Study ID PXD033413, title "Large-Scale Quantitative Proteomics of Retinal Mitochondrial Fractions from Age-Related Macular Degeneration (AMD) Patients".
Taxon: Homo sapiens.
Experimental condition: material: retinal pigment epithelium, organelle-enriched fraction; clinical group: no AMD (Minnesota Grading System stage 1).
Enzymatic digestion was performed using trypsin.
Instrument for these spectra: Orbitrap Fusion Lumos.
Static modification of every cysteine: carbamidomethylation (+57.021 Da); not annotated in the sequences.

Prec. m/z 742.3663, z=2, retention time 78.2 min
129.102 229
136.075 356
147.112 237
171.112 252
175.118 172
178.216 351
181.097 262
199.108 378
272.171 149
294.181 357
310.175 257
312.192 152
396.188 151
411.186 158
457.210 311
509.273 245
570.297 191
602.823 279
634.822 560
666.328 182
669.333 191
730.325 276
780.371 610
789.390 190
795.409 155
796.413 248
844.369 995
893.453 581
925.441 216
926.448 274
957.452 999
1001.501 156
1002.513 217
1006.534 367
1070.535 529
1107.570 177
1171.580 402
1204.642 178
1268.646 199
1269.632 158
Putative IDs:
#1 AGSPTLLNCLM[Oxidation]YK	99%
Error: -2.0 ppm
Stretches of unproven order: A1-S3
Ions assigned:
y7 957.45
y6 844.37
y6-CH4SO 780.37
y7-CH4SO 893.45
y10++ 634.82
y8 1070.54
y9 1171.58
internal-PT 199.11
y8-CH4SO 1006.53
internal-PTL-H2O 294.18
Imm-Y 136.08
y3 457.21
y10-CH4SO++ 602.82
y5 730.33
internal-PT-H2O 181.10
y2 310.18
internal-PT-CO 171.11
b6-H2O 509.27
y1 147.11
y1-H2O 129.10
y10 1268.65
y4 570.30
y11-H2O++ 669.33
y5-CH4SO 666.33
y10-CH4SO 1204.64
internal-PTL 312.19
b5-H2O 396.19